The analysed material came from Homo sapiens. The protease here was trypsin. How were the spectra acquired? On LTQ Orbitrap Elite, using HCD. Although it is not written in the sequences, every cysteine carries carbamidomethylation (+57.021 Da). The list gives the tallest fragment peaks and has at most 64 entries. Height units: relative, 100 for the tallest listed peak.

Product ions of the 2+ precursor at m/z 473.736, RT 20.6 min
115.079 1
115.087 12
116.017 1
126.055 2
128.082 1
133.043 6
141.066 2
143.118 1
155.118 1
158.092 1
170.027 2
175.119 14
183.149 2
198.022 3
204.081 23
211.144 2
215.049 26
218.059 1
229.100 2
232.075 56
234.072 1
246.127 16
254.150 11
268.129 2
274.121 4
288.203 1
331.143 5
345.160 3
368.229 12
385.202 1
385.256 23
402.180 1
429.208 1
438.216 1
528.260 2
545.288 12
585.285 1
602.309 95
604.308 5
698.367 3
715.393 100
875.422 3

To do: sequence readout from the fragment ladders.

The neutral mass of the precursor (m/z 473.736, 2+) is 945.457 Da.

y series, read from the C-terminus, beginning at water plus a proton (19.018):
y1 175.119: +156.101 = R
y2 288.203: +113.084 = L/I
y3 385.256: +97.053 = P
y4 545.288: +160.032 = C(+57.02)
y5 602.309: +57.021 = G
y6 715.393: +113.084 = L/I
y7 875.422: +160.029 = C(+57.02)
Subtracting the last y ion from MH+: 71.04 = A

b series read N-terminus first; origin at a proton (1.007):
b2 232.075: +231.068 = possibly A + C(+57.02)
b3 345.160: +113.085 = L/I
b4 402.180: +57.020 = G

The matched peptide is ACLGCPLR, calculated mass 945.452 Da. The steps do not tell L from I, so the letters chosen there are not shown by the ladders.

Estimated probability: 99%
Peak assignments:
ion	m/z
Imm-C(cam)	133.043
y1-NH3	158.092
y1	175.119
internal PL-CO	183.149
a2	204.081
internal PL	211.144
internal GC	218.059
b2	232.075
internal CL-CO	246.127
internal CL	274.121
y2	288.203
internal CLG	331.143
b3	345.160
y3-NH3	368.229
y3	385.256
b4	402.180
y7²⁺	438.216
y4-NH3	528.260
y4	545.288
y5-NH3	585.285
y5	602.309
y6-NH3	698.367
y6	715.393
y7	875.422